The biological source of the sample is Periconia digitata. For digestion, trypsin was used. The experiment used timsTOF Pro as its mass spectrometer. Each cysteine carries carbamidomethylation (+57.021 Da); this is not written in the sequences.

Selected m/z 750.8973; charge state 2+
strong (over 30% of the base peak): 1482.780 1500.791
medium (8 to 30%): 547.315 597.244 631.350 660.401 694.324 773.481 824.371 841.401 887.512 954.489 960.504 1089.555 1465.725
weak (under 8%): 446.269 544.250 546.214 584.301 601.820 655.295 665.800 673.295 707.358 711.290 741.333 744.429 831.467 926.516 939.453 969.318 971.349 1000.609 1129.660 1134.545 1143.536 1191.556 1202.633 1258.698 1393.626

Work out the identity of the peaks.
446.27 [y4], 547.32 [y5 +T], 660.40 [y6 +L], 773.48 [y7 +L], 1000.61 [y9 +LN], 1129.66 [y10 +E], 1258.70 [y11 +E], 841.40 [b7], 954.49 [b8 +L], 597.24 [b5-17], 711.29 [b6-17], 824.37 [b7-17], 1500.79 [prec]

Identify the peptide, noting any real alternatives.
QNEELNLLTLASR
Estimated confidence: high
Alternatives: none

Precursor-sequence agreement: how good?
theoretical_mz=750.9045; error=-9.5 ppm.